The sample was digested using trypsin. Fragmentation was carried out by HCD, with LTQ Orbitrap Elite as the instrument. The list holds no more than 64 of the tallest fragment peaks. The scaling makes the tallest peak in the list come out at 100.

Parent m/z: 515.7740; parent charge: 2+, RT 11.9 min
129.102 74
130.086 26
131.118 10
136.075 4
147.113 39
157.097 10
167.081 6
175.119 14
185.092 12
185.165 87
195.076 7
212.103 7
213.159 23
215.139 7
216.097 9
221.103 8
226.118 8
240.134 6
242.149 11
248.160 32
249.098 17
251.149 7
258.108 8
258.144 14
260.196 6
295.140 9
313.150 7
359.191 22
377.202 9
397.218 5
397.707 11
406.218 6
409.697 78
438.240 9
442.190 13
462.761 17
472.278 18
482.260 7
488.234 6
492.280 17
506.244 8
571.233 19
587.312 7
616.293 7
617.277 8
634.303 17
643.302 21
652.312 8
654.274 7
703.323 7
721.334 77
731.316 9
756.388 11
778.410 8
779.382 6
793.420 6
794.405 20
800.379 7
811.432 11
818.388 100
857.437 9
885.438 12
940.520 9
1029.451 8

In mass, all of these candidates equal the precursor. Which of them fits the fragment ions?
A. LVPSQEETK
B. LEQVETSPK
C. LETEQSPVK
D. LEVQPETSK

The peptide is LVPSQEETK (A).

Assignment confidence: 99%
Labelled peaks: 818.388 is y7 | 185.165 is a2 | 409.697 is y7²⁺ | 721.334 is y6 | 129.102 is y1-H2O | 147.113 is y1 | 248.160 is y2 | 130.086 is y1-NH3 | 213.159 is b2 | 359.191 is y3-H2O | 571.233 is int PSQEE | 634.303 is y5 | 442.190 is int PSQE | 185.092 is int PS | 157.097 is int PS-CO | 216.097 is int SQ | 295.140 is int PSQ-H2O | 377.202 is y3 | 258.108 is int QE | 506.244 is y4 | 617.277 is y5-NH3 | 703.323 is y6-H2O | 313.150 is int PSQ | 616.293 is y5-H2O | 800.379 is y7-H2O | 488.234 is y4-H2O | 167.081 is int PS-H2O